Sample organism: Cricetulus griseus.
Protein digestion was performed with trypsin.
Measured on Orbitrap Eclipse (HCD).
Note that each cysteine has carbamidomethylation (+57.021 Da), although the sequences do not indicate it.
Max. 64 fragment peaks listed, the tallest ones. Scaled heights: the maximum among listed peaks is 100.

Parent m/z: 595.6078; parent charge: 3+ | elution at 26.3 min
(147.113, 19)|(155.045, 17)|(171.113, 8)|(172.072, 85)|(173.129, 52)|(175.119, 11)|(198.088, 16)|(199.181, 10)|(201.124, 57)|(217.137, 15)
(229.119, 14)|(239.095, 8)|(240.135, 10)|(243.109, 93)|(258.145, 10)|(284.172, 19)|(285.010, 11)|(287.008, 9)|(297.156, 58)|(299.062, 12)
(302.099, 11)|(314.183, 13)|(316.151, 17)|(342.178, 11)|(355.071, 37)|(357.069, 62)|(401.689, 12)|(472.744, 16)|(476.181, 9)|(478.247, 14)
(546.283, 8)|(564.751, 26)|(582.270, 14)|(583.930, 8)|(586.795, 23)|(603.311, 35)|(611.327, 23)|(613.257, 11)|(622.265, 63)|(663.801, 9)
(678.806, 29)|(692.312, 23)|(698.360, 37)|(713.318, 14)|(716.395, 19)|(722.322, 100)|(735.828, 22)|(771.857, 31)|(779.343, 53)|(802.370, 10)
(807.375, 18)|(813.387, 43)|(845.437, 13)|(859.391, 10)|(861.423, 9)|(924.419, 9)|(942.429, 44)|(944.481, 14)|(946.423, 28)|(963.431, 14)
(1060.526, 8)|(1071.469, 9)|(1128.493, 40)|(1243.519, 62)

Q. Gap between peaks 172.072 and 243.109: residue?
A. The separation is 71.037, consistent with alanine (A) at residue mass 71.037.

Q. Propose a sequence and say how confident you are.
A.
- GNAVSIDGEEDSGGNVHK | 0.99

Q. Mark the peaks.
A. 147.113 [y1]; 155.045 [b2-NH3]; 171.113 [int AV]; 172.072 [b2]; 173.129 [int SI-CO]; 201.124 [int SI]; 229.119 [int ID]; 240.135 [int AVS-H2O]; 243.109 [b3]; 258.145 [int AVS]; 284.172 [y2]; 302.099 [int DGE]; 314.183 [a4]; 316.151 [int SID]; 342.178 [b4]; 564.751 [y11++]; 611.327 [y6]; 613.257 [y12-H2O++]; 622.265 [y12++]; 678.806 [y13++]; 698.360 [y7]; 713.318 [y14-H2O++]; 722.322 [y14++]; 771.857 [y15++]; 807.375 [y16++]; 813.387 [y8]; 924.419 [y9-H2O]; 942.429 [y9]; 1071.469 [y10]; 1128.493 [y11]; 1243.519 [y12]

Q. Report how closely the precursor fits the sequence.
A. With a calculated m/z of 595.6064, the error comes to +2.4 ppm.